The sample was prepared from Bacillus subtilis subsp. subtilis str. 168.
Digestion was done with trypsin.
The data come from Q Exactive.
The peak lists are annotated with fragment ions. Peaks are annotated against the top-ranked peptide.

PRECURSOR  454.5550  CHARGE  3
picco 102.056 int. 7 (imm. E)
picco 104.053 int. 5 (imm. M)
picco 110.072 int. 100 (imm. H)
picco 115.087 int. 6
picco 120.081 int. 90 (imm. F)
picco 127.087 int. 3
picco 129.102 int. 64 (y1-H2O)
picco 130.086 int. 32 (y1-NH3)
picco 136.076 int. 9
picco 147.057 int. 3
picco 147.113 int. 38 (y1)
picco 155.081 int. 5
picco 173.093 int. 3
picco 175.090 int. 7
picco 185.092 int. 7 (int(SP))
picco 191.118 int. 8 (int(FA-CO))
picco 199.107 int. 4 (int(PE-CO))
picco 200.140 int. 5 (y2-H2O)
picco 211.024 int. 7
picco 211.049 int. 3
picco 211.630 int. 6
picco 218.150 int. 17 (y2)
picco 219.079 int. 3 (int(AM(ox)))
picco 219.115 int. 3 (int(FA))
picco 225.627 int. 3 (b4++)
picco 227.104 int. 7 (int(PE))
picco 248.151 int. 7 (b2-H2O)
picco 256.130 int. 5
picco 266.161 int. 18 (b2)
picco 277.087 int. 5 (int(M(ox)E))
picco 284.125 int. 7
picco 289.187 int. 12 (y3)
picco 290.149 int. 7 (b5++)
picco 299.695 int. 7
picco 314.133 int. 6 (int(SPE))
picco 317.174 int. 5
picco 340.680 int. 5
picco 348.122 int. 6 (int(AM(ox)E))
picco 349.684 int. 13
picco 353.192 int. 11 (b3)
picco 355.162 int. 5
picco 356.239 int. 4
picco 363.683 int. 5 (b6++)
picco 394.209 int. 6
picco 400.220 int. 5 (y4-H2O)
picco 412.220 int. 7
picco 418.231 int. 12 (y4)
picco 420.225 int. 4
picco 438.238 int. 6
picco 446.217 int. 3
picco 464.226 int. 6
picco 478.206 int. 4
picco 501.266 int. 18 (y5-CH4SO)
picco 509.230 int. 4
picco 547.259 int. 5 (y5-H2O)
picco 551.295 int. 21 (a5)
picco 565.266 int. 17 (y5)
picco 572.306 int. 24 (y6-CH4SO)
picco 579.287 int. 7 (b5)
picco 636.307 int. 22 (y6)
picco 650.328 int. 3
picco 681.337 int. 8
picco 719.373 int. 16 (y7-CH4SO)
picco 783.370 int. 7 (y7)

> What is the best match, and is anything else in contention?
HKSPEFAM(ox)EAAK
Confidence: high, 99%
Other candidates: n/a